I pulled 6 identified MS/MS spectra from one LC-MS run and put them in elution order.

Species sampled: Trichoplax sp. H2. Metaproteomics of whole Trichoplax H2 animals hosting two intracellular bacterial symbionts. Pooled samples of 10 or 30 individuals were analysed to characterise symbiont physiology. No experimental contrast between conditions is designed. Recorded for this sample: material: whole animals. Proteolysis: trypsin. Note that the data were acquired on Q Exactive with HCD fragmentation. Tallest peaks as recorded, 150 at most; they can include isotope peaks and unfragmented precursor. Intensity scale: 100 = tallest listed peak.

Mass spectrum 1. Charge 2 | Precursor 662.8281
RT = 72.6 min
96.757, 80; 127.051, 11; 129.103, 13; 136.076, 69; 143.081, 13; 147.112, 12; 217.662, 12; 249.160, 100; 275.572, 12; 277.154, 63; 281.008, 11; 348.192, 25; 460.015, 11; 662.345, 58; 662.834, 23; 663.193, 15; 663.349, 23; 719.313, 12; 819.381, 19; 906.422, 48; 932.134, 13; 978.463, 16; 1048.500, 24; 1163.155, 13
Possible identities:
1. YLAASGASDNTVR (90%)
PTMs: none
Precursor error: -0.2 ppm
Labelled peaks:
249.160  a2
136.076  imm Y
277.154  b2
906.422  y9
348.192  b3
1048.500  y11
143.081  AA internal

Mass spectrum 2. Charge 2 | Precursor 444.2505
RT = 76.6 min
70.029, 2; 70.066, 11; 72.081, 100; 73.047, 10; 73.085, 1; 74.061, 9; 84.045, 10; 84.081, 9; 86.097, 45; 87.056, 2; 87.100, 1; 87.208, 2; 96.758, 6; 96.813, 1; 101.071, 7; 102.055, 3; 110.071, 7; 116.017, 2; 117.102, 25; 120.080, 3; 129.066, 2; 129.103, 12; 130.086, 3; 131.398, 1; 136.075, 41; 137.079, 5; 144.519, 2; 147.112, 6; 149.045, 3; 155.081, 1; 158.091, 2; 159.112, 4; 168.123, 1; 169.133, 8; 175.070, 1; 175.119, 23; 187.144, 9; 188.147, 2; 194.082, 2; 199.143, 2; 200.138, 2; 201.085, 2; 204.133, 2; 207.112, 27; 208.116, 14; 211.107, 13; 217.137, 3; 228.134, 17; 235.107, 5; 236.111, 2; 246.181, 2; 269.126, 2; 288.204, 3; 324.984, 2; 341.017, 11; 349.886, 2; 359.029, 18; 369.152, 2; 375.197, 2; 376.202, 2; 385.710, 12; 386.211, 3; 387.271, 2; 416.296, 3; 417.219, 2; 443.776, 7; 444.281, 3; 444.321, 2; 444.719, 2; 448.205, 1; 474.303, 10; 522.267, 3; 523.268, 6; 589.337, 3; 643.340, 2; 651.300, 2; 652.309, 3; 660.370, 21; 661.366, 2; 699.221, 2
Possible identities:
1. VQADSVLR (99%)
PTMs: none
Precursor error: -0.9 ppm
Labelled peaks:
72.081  imm V
86.097  imm L/I
175.119  y1
660.370  y6
228.134  b2
211.107  b2-NH3
385.710  y7-H2O²⁺
84.045  imm Q-NH3
474.303  y4
101.071  imm Q
288.204  y2
386.211  y7-H2O²⁺+i
643.340  y6-NH3
387.271  y3
158.091  y1-NH3
200.138  a2
73.085  imm V+i
87.100  imm L/I+i

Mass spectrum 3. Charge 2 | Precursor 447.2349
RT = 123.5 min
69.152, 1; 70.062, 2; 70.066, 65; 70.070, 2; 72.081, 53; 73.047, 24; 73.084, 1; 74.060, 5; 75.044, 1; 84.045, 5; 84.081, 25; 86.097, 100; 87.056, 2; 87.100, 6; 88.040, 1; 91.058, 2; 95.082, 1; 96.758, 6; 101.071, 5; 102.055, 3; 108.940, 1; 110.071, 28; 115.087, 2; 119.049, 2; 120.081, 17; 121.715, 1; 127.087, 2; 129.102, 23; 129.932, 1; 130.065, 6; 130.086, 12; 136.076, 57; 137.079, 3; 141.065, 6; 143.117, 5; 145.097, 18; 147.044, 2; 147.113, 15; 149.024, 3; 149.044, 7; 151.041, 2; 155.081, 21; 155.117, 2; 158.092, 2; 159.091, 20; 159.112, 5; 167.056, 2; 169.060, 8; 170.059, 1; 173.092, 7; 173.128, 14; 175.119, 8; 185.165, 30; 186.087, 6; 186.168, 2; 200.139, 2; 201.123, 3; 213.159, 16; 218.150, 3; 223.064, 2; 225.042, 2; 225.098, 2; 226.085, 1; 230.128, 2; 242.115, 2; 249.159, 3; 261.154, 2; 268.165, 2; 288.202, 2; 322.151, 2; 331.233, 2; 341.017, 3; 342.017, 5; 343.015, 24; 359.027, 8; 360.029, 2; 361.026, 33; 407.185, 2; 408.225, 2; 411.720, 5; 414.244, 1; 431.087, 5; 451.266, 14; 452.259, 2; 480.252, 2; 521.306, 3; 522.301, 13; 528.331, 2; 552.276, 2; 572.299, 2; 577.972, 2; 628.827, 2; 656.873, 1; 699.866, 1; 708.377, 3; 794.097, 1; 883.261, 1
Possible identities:
1. ANWAYIR (99%)
PTMs: none
Precursor error: -0.3 ppm
Labelled peaks:
86.097  imm L/I
136.076  imm Y
159.091  imm W
451.266  y3
522.301  y4
175.119  y1
169.060  b2-NH3
87.100  imm L/I+i
186.087  b2
411.720  y6²⁺
708.377  y5
137.079  imm Y+i
158.092  a2
87.056  imm N
288.202  y2

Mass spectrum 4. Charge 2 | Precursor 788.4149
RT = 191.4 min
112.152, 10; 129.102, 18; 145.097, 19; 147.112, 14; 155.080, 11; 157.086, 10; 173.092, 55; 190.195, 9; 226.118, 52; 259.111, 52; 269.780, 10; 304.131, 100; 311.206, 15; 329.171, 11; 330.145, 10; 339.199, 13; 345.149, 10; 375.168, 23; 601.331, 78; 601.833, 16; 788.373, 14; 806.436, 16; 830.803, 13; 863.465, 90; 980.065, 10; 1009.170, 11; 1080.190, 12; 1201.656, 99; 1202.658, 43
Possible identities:
1. TAMAPGAIGPYSQALK (90%)
PTMs: none
Precursor error: +1.6 ppm
Labelled peaks:
304.131  b3
1201.656  y12
863.465  y8
601.331  y12²⁺
173.092  b2
226.118  APG internal
1202.658  y12+i
375.168  b4
145.097  a2
129.102  y1-H2O
601.833  y12²⁺+i
806.436  y7
147.112  y1
339.199  PGAI internal
155.080  b2-H2O

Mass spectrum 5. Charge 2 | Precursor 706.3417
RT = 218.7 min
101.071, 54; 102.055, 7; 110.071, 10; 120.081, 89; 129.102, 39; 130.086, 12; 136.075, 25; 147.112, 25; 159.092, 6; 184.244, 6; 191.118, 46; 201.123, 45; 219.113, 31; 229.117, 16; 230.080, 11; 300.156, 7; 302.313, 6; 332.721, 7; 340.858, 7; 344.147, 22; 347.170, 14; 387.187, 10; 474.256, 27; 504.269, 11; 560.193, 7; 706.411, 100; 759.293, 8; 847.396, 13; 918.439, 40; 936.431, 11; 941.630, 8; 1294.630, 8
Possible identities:
1. AFQFADDIVEEK (99%)
PTMs: none
Precursor error: +1.5 ppm
Labelled peaks:
120.081  imm F
101.071  imm Q
191.118  a2
201.123  DI-CO internal
918.439  y8
129.102  y1-H2O
219.113  b2
147.112  y1
344.147  DDI internal
229.117  DI internal
347.170  b3
847.396  y7
130.086  y1-NH3
504.269  y4
387.187  y3-H2O
102.055  imm E

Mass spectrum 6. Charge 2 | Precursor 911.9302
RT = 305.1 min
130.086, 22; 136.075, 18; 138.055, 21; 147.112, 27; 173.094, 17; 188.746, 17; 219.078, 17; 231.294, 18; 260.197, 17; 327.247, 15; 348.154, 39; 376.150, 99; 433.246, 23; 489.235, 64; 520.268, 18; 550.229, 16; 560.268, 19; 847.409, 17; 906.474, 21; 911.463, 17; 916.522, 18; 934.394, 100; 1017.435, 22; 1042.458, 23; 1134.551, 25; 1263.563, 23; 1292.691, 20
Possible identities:
1. [Acetyl]-ADFLAENNSC[Carbamidomethyl]GQTLLK (90%)
PTMs: acetylation on the N-terminus and carbamidomethylation on C10
Precursor error: -6.0 ppm
Labelled peaks:
376.150  b3
489.235  b4
348.154  a3
147.112  y1
1134.551  y10
130.086  y1-NH3
906.474  y8
560.268  b5
260.197  y2